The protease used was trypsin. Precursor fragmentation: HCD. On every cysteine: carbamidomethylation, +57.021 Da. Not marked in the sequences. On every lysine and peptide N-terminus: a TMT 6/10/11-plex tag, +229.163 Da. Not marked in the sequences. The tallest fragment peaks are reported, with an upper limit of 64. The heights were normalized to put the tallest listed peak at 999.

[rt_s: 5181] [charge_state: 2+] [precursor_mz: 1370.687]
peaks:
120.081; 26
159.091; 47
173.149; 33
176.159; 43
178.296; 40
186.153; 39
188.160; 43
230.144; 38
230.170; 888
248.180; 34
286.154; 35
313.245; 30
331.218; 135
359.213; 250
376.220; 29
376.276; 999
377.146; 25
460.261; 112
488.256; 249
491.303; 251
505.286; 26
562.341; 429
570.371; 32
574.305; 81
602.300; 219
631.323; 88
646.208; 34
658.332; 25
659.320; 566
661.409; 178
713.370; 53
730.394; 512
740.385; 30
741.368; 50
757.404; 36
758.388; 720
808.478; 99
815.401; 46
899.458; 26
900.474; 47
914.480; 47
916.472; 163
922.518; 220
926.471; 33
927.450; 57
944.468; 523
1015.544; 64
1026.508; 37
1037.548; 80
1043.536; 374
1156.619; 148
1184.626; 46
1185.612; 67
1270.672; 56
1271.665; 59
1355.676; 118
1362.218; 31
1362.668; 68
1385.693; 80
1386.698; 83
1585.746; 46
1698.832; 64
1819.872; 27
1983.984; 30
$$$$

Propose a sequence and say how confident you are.
- EENGVWVLNDGNFDNFVADK (confident)

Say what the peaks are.
376.276 [y1+], 230.170 [intact tag], 758.388 [b5+], 659.320 [b4+], 944.468 [b6+], 730.394 [a5+], 562.341 [y3+], 1043.536 [b7+], 491.303 [y2+], 359.213 [b1+], 488.256 [b2+], 922.518 [y6+], 602.300 [b3+], 661.409 [y4+], 916.472 [a6+], 1156.619 [b8+], 331.218 [a1+], 1355.676 [y10+], 460.261 [a2+], 808.478 [y5+], 631.323 [a4+], 1386.698 [b10+ M+1], 574.305 [a3+], 1385.693 [b10+], 1037.548 [y7+], 1015.544 [a7+], 1271.665 [b9+ M+1], 927.450 [b6-NH3+], 1270.672 [b9+], 741.368 [b5-NH3+], 159.091 [immonium W], 1184.626 [y8+], 1026.508 [b7-NH3+], 286.154 [int(VW)], 740.385 [b5-H2O+], 120.081 [immonium F], 377.146 [int(NFD)]